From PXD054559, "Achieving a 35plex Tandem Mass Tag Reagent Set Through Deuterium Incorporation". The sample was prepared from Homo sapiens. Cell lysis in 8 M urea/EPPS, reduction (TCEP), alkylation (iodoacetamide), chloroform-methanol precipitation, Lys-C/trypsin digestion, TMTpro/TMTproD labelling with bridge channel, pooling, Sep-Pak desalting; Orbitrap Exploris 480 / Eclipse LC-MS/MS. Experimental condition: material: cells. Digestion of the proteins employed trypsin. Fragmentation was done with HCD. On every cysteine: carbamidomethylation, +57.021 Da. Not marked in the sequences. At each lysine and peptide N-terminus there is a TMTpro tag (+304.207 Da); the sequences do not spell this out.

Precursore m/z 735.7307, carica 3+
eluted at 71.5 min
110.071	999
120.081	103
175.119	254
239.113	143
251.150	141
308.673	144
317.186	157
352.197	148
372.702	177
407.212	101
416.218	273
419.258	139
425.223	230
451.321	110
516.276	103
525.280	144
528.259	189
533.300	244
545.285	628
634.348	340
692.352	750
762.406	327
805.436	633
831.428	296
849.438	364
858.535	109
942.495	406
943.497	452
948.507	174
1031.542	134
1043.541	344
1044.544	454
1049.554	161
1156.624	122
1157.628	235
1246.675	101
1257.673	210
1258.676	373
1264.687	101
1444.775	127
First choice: NGGTQSVTLTHLFPLCR [0.99]
Formula: C90[13C]7H158N26[15N]2O28S
Theoretical neutral mass: 2204.1697 Da
Error: +0.3 ppm
Intensity explained: 73%
Protein: Helicase MOV-10 (MOV10, Q9HCE1)
Position in protein: 157-173
Organism: Homo sapiens
Precursor neutral mass: 2204.170 Da
Order not fixed by the main ion series: P14-C16
Peak identities:
* 110.071 = imm H
* 120.081 = imm F
* 175.119 = y1
* 239.113 = TH internal
* 251.150 = HL internal
* 352.197 = LTH internal
* 419.258 = b1
* 516.276 = b3-NH3
* 528.259 = y4-NH3
* 533.300 = b3
* 545.285 = y4
* 634.348 = b4
* 692.352 = y5
* 762.406 = b5
* 805.436 = y6
* 831.428 = b6-H2O
* 849.438 = b6
* 942.495 = y7
* 943.497 = y7 iso1
* 948.507 = b7
* 1031.542 = b8-H2O
* 1043.541 = y8
* 1049.554 = b8
* 1156.624 = y9
* 1257.673 = y10